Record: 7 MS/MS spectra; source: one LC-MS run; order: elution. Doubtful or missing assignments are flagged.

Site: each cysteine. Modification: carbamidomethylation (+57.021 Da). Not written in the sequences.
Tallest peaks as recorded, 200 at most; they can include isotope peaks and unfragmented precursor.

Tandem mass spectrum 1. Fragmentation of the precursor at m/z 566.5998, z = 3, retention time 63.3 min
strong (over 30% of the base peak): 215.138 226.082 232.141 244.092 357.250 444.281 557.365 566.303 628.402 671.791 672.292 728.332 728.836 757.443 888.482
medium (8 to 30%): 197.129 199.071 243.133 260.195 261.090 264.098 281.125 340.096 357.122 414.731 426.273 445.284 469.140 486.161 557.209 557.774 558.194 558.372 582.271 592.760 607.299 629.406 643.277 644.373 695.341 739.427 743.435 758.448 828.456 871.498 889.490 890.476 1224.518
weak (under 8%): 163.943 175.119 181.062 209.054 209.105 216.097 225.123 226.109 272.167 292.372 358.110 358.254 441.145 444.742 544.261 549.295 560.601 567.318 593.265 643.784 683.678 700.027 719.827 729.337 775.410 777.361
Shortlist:
1. EILGTAQSVGCNVDGR and a sodium ion in place of a proton (+21.982 Da), position not fixed by the fragments (confidence 0.40)
Explained peaks: 175.12 -> y1 | 215.14 -> a2 | 225.12 -> b2-H2O | 232.14 -> y2 | 243.13 -> b2 | 560.60 -> prec-H2O³⁺ | 582.27 -> y5 | 592.76 -> y11²⁺ | 593.27 -> y11²⁺+i | 643.28 -> y12²⁺ | 643.78 -> y12²⁺+i | 671.79 -> y13²⁺ | 672.29 -> y13²⁺+i | 719.83 -> y14-NH3²⁺ | 728.33 -> y14²⁺ | 728.84 -> y14²⁺+i | 729.34 -> y14²⁺+2i

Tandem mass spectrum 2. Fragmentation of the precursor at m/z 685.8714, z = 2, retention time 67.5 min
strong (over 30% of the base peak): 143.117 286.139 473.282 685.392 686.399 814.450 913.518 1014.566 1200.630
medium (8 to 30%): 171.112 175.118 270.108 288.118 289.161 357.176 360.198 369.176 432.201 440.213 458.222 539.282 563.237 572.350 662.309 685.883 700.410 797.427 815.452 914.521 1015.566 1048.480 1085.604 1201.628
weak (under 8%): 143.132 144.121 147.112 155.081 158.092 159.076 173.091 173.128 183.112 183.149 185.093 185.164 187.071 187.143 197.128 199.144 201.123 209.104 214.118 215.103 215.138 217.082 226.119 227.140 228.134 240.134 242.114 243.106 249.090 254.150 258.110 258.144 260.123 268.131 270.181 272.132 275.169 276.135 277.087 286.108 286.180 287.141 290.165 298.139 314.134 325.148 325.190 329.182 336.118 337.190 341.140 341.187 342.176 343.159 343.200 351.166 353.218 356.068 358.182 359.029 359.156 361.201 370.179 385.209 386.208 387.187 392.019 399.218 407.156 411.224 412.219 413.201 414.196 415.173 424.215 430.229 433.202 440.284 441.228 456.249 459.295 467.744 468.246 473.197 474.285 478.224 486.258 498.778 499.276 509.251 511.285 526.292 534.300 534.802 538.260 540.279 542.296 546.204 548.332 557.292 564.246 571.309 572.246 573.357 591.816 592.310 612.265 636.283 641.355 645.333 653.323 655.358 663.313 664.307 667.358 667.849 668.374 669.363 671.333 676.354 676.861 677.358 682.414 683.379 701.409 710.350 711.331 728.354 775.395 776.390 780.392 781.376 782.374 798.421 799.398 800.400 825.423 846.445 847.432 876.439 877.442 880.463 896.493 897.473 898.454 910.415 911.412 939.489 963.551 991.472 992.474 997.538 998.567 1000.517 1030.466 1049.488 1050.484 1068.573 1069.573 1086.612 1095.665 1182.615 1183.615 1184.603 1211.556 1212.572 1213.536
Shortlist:
1. AVDATVNQVLANR (confidence 0.99)
Explained peaks: 143.12 -> a2 | 144.12 -> a2+i | 155.08 -> internal AT-H2O | 158.09 -> y1-NH3 | 159.08 -> internal DA-CO | 171.11 -> b2 | 173.09 -> internal AT | 173.13 -> internal TV-CO | 175.12 -> y1 | 183.11 -> internal TV-H2O | 187.07 -> internal DA | 201.12 -> internal TV | 214.12 -> internal VN | 215.10 -> internal VD | 228.13 -> internal QV | 243.11 -> internal NQ | 258.14 -> a3 | 268.13 -> b3-H2O | 270.11 -> internal DAT-H2O | 272.13 -> y2-NH3 | 286.14 -> b3 | 287.14 -> b3+i | 288.12 -> internal DAT | 289.16 -> y2 | 290.17 -> y2+i | 329.18 -> a4 | 342.18 -> internal VNQ | 357.18 -> b4 | 358.18 -> b4+i | 360.20 -> y3 | 361.20 -> y3+i | 387.19 -> internal VDAT | 399.22 -> y7-NH3²⁺ | 430.23 -> a5 | 440.21 -> b5-H2O | 458.22 -> b5 | 473.28 -> y4 | 474.29 -> y4+i | 498.78 -> y9-H2O²⁺ | 499.28 -> y9-NH3²⁺ | 534.30 -> y10-H2O²⁺ | 534.80 -> y10-H2O²⁺+i | 539.28 -> b6-H2O | 557.29 -> b6 | 572.35 -> y5 | 573.36 -> y5+i | 591.82 -> y11-H2O²⁺ | 592.31 -> y11-NH3²⁺ | 653.32 -> b7-H2O | 671.33 -> b7 | 676.86 -> prec-H2O²⁺ | 677.36 -> prec-H2O²⁺+i | 683.38 -> y6-NH3 | 700.41 -> y6 | 701.41 -> y6+i | 781.38 -> b8-H2O | 797.43 -> y7-NH3 | 799.40 -> b8 | 800.40 -> b8+i | 814.45 -> y7 | 815.45 -> y7+i | 896.49 -> y8-NH3 | 898.45 -> b9 | 913.52 -> y8 | 914.52 -> y8+i | 997.54 -> y9-NH3 | 1014.57 -> y9 | 1015.57 -> y9+i | 1068.57 -> y10-NH3 | 1069.57 -> y10-NH3+i | 1085.60 -> y10 | 1086.61 -> y10+i | 1182.62 -> y11-H2O | 1183.62 -> y11-H2O+i | 1200.63 -> y11 | 1201.63 -> y11+i

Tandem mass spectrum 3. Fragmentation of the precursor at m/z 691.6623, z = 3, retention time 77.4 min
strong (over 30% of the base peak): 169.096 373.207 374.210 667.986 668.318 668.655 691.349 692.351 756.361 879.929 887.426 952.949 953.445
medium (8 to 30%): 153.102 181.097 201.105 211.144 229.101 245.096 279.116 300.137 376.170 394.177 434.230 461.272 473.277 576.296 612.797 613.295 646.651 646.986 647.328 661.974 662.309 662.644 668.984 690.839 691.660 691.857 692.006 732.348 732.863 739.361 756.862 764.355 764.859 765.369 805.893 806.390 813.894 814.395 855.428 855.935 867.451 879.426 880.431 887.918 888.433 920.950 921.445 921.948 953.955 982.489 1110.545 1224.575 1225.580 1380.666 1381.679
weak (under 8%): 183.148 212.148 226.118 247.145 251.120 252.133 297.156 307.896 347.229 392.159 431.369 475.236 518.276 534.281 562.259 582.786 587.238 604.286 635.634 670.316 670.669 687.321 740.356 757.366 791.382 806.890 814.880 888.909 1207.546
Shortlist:
1. APMFVM[+15.9949]GVNQDKYDNSLK (confidence 0.85)
2. APM[+15.9949]FVMGVNQDKYDNSLK (confidence 0.15)
Explained peaks (best match): 169.10 -> b2 | 300.14 -> b3 | 347.23 -> y3 | 376.17 -> internal PMF | 394.18 -> internal FVM[+15.9949] | 434.23 -> y7²⁺ | 461.27 -> y4 | 475.24 -> internal PMFV | 576.30 -> y5 | 604.29 -> y10-NH3²⁺ | 612.80 -> y10²⁺ | 613.30 -> y10²⁺+i | 635.63 -> y16³⁺ | 667.99 -> y17³⁺ | 668.32 -> y17³⁺+i | 668.66 -> y17³⁺+2i | 668.98 -> y17³⁺+3i | 691.66 -> prec³⁺ | 739.36 -> y6 | 740.36 -> b13-H2O²⁺ | 764.36 -> y13²⁺ | 764.86 -> y13²⁺+i | 813.89 -> y14²⁺ | 814.40 -> y14²⁺+i | 855.43 -> y15-CH4SO²⁺ | 855.94 -> y15-CH4SO²⁺+i | 867.45 -> y7 | 887.43 -> y15²⁺ | 920.95 -> y16-CH4SO²⁺ | 921.45 -> y16-CH4SO²⁺+i | 921.95 -> y16-CH4SO²⁺+2i | 952.95 -> y16²⁺ | 953.45 -> y16²⁺+i | 953.96 -> y16²⁺+2i | 982.49 -> y8 | 1110.55 -> y9 | 1207.55 -> y10-NH3 | 1224.58 -> y10 | 1225.58 -> y10+i | 1380.67 -> y12 | 1381.68 -> y12+i

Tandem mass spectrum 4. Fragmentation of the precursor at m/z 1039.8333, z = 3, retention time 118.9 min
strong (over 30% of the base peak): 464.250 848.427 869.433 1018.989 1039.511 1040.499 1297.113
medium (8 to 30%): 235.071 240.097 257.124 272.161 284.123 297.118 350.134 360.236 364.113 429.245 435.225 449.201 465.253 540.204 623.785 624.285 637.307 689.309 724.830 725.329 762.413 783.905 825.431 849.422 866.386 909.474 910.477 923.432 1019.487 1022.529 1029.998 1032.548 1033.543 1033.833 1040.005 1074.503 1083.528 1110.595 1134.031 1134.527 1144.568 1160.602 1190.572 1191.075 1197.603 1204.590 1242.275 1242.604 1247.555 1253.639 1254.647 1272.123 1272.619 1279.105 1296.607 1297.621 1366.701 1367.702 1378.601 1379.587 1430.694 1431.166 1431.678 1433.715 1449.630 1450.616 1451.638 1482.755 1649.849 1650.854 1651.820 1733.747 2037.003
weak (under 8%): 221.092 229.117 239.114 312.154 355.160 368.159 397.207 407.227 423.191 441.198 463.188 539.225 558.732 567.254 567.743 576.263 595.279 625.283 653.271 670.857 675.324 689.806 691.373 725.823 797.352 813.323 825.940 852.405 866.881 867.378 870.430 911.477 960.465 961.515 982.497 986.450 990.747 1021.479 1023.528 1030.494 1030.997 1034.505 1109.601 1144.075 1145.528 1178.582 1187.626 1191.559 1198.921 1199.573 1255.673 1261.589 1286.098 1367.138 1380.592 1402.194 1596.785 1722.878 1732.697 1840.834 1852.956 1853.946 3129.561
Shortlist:
1. QQGAGDLCPSHLMAPADLGSSLFANIPGYK selected as M+2 (confidence 0.65)
2. Q[+0.9840]QGAGDLCPSHLMAPADLGSSLFANIPGYK selected as M+1 (confidence 0.25)
Explained peaks (best match): 239.11 -> b2-H2O | 240.10 -> b2-NH3 | 257.12 -> b2 | 284.12 -> internal PAD | 297.12 -> b3-NH3 | 355.16 -> internal APAD | 368.16 -> b4-NH3 | 397.21 -> internal PADL | 435.23 -> internal SSLF | 464.25 -> y4 | 465.25 -> y4+i | 539.23 -> b6-H2O | 540.20 -> b6-NH3 | 567.74 -> b11-NH3²⁺ | 623.79 -> b12-H2O²⁺ | 624.29 -> b12-H2O²⁺+i | 637.31 -> internal PSHLMA | 689.31 -> b13-H2O²⁺ | 689.81 -> b13-H2O²⁺+i | 691.37 -> y6 | 724.83 -> b14-H2O²⁺ | 725.33 -> b14-H2O²⁺+i | 762.41 -> y7 | 813.32 -> b8-NH3 | 825.43 -> y16²⁺ | 866.39 -> b17-H2O²⁺ | 866.88 -> b17-H2O²⁺+i | 867.38 -> b17-H2O²⁺+2i | 909.47 -> y8 | 910.48 -> y8+i | 911.48 -> y8+2i | 923.43 -> b18-NH3²⁺ | 1109.60 -> y10 | 1110.60 -> y10+i | 1247.56 -> b12-NH3 | 1253.64 -> y12 | 1254.65 -> y12+i | 1261.59 -> b25-NH3²⁺ | 1378.60 -> b13-NH3 | 1449.63 -> b14-NH3 | 1649.85 -> y16 | 1650.85 -> y16+i

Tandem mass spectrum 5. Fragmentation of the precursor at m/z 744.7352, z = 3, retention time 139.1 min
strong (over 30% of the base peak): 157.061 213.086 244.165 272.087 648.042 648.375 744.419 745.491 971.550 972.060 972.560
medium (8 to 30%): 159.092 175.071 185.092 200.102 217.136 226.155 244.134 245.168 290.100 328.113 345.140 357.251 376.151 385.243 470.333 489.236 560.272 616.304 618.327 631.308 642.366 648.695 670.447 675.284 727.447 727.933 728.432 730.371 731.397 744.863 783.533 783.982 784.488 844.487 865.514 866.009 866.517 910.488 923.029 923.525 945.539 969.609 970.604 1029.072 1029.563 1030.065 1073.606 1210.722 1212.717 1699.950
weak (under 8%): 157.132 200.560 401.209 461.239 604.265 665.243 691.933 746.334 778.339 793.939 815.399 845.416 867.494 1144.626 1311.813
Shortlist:
1. SSDPDYLAAVDKWLTVLLPK selected as M+1 (confidence 0.99)
Explained peaks: 157.06 -> b2-H2O | 159.09 -> imm. W | 175.07 -> b2 | 185.09 -> internal DP-CO | 213.09 -> internal DP | 226.16 -> y2-H2O | 244.17 -> y2 | 245.17 -> y2+i | 272.09 -> b3-H2O | 290.10 -> b3 | 328.11 -> internal DPD | 357.25 -> y3 | 376.15 -> internal PDY | 470.33 -> y4 | 489.24 -> internal PDYL | 560.27 -> internal PDYLA | 631.31 -> internal PDYLAA | 648.04 -> y17³⁺ | 648.38 -> y17³⁺+i | 665.24 -> b6 | 670.45 -> y6 | 691.93 -> y12²⁺ | 727.45 -> y13²⁺ | 778.34 -> b7 | 783.53 -> y7 | 783.98 -> y14²⁺ | 784.49 -> y14²⁺+i | 865.51 -> y15²⁺ | 866.01 -> y15²⁺+i | 866.52 -> y15²⁺+2i | 923.03 -> y16²⁺ | 923.53 -> y16²⁺+i | 969.61 -> y8 | 970.60 -> y8+i | 971.55 -> y17²⁺ | 972.06 -> y17²⁺+i | 972.56 -> y17²⁺+2i | 1029.07 -> y18²⁺ | 1212.72 -> y10 | 1311.81 -> y11

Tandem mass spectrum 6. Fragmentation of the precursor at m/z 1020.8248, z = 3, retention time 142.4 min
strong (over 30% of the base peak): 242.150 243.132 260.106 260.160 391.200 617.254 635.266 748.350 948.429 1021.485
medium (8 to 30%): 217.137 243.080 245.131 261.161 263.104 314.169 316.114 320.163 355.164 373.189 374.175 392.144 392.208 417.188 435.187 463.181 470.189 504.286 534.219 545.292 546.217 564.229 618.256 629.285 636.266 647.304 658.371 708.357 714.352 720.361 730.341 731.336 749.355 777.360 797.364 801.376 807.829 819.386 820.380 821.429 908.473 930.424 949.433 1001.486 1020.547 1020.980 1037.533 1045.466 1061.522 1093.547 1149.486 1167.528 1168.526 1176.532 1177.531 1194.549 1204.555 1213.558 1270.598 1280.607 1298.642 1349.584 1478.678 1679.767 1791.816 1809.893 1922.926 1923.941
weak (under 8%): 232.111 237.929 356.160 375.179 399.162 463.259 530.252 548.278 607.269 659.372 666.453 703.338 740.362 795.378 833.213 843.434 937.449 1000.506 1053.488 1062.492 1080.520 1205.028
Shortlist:
1. TAFDEAIAELDTLNEESYKDSTLIMQL (confidence 0.99)
Explained peaks: 217.14 -> internal IM-CO | 232.11 -> internal MQ-CO | 242.15 -> y2-H2O | 243.13 -> y2-NH3 | 245.13 -> internal IM | 260.11 -> internal MQ | 260.16 -> y2 | 261.16 -> y2+i | 263.10 -> internal FD | 314.17 -> internal EAI | 316.11 -> internal DEA | 320.16 -> b3 | 373.19 -> y3-H2O | 374.18 -> y3-NH3 | 375.18 -> y3-NH3+i | 391.20 -> y3 | 392.14 -> internal FDE | 435.19 -> b4 | 463.18 -> internal AFDE | 504.29 -> y4 | 546.22 -> b5-H2O | 564.23 -> b5 | 607.27 -> a6 | 617.25 -> b6-H2O | 618.26 -> b6-H2O+i | 635.27 -> b6 | 636.27 -> b6+i | 714.35 -> y12²⁺ | 730.34 -> b7-H2O | 748.35 -> b7 | 749.36 -> b7+i | 801.38 -> b8-H2O | 819.39 -> b8 | 930.42 -> b9-H2O | 948.43 -> b9 | 949.43 -> b9+i | 1061.52 -> b10 | 1062.49 -> b19-NH3²⁺ | 1176.53 -> b11 | 1177.53 -> b11+i

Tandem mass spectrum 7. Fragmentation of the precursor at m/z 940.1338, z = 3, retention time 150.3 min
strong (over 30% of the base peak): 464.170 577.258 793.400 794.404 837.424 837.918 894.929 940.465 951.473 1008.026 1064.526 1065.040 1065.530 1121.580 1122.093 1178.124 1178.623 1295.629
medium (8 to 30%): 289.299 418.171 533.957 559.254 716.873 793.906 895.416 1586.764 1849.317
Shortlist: no peptide assigned

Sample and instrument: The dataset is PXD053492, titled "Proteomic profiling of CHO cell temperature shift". The sample analysed here came from Cricetulus griseus. Sample conditions: strain: CHO-K1 (monoclonal antibody producing); material: cells; medium: SFM-II; treatment: 37 °C (no shift). The peptides come from proteins digested with trypsin. How were the spectra acquired? On Orbitrap Eclipse, using HCD.